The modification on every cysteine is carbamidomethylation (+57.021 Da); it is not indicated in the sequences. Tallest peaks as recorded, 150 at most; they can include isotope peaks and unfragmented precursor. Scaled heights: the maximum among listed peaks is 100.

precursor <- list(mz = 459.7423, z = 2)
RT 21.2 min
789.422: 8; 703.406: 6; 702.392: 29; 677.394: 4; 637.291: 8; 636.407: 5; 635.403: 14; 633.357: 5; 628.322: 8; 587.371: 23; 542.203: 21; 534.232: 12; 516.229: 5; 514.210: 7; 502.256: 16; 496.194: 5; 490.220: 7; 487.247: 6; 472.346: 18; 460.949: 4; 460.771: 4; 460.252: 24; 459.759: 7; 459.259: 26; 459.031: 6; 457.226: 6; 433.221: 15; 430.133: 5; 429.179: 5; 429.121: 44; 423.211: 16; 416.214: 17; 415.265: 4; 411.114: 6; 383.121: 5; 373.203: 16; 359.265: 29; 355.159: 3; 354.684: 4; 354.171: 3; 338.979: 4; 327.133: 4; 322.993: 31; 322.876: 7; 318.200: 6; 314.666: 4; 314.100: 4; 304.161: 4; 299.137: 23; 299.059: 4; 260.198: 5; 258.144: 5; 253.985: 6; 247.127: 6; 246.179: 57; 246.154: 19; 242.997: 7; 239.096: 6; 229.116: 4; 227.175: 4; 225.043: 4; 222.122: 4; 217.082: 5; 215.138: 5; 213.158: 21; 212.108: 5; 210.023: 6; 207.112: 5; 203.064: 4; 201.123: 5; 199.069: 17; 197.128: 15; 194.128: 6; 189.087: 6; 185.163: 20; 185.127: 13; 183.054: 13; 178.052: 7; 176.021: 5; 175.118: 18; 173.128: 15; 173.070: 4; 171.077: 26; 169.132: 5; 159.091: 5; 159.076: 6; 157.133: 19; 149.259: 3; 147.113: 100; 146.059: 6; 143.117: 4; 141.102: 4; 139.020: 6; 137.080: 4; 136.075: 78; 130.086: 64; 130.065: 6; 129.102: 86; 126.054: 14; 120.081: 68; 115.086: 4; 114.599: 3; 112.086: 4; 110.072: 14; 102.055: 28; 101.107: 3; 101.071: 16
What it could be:
1. ESDDLLVK - near certain
Chemical formula: C39H67N9O16; Calculated mass: 917.4706 Da; Precursor mass error: -0.6 ppm; Explained intensity: 38%; Bond coverage: 7 of 7; Species: Bacillus subtilis; Precursor neutral mass: 917.470 Da
Ion assignments:
imm(K): 101.11
a1: 102.06
y1-H2O: 129.10
y1-NH3: 130.09
y1: 147.11
a2: 189.09
b2-H2O: 199.07
b2: 217.08
y2: 246.18
b3-H2O: 314.10
y3: 359.27
b4-H2O: 429.12
internal DDLL: 457.23
y4: 472.35
b5-H2O: 542.20
y5: 587.37
y6: 702.39
y7: 789.42

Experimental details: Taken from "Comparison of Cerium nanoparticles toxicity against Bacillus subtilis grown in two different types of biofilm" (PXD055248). Origin (species): Bacillus subtilis. The study compares the proteome of Bacillus subtilis grown in two biofilm modes, pellicle biofilm and swarming, and the bacterial response to cerium oxide and SiO2 nanoparticles at high and low concentrations in each mode. Shotgun proteomics was used to find differences linked to growth mode, such as sporulation, and to nanoparticle exposure, such as iron homeostasis. Sample conditions: strain: NCIB3610. Protease for the digest: trypsin. Analysis was carried out on Q Exactive.